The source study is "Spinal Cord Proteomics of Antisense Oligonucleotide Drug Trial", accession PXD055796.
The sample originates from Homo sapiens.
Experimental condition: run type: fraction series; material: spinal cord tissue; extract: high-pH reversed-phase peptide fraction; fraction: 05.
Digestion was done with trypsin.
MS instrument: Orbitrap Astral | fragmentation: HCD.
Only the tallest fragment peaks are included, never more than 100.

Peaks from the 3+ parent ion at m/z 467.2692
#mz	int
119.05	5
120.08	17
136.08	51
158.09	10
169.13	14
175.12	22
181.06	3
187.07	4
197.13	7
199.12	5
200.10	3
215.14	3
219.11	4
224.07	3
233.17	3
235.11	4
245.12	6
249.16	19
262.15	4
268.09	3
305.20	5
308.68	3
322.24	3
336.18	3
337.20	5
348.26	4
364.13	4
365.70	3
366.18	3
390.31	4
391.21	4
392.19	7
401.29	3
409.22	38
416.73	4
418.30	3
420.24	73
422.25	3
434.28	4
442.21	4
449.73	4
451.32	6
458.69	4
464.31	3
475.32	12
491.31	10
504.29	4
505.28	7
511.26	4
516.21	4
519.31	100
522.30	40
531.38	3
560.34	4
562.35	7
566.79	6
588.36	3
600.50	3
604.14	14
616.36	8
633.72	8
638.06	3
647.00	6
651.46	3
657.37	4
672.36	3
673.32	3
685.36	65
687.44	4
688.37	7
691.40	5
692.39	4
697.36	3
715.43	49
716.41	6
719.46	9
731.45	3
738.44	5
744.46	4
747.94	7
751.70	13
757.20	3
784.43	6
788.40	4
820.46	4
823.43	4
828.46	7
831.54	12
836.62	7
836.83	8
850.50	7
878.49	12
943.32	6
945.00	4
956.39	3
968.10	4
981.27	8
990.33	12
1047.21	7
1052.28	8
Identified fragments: [(175.12, "y1"), (262.15, "y2"), (409.22, "y3"), (522.30, "y4"), (685.36, "y5"), (784.43, "y6"), (420.24, "b1"), (519.31, "b2"), (616.36, "b3"), (715.43, "b4"), (878.49, "b5"), (158.09, "y1-NH3"), (245.12, "y2-NH3"), (391.21, "y3-H2O"), (392.19, "y3-NH3"), (504.29, "y4-H2O"), (505.28, "y4-NH3"), (491.31, "a2"), (588.36, "a3"), (687.44, "a4"), (850.50, "a5"), (169.13, "VP-CO internal"), (197.13, "VP internal"), (235.11, "FS internal"), (511.26, "YLFS internal"), (120.08, "imm(F)"), (136.08, "imm(Y)")]
Top hit: (tmtpro)-DVPVYLFSR - 99%
Modified residues: a TMTpro tag on the N-terminus; Formula: C60[13C]7H103N13[15N]2O17; Error: +1.8 ppm; Share of listed intensity explained: 60%; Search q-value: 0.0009; Protein match: Glucose 1,6-bisphosphate synthase (PGM2L1, Q6PCE3); Measured neutral mass: 1398.786 Da